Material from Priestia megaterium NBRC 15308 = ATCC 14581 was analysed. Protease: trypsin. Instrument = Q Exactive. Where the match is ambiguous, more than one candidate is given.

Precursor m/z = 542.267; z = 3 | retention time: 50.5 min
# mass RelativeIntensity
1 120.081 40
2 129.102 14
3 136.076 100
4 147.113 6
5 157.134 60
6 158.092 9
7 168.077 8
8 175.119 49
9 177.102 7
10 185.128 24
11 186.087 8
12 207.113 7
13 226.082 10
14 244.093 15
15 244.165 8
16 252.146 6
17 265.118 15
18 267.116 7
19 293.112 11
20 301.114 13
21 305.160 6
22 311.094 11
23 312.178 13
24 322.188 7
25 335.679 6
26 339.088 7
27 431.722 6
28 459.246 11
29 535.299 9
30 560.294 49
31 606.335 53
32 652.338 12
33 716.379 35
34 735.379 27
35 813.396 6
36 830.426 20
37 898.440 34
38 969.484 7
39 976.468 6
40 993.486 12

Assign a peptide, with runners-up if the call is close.
LANEGFYNGVTFHR, 0.99

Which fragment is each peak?
120.081: imm F; 136.076: imm Y; 157.134: a2; 158.092: y1-NH3; 175.119: y1; 185.128: b2; 186.087: internal AN; 226.082: internal NE-H2O; 244.093: internal NE; 301.114: internal NEG; 312.178: y2; 459.246: y3; 560.294: y4; 716.379: y6; 813.396: y7-NH3; 830.426: y7; 976.468: y8-NH3; 993.486: y8
Further peaks fit a co-eluting peptide: LAYEANVFR [z=2] - 322.188: y2; 535.299: y4; 606.335: y5; 735.379: y6; 898.440: y7; 969.484: y8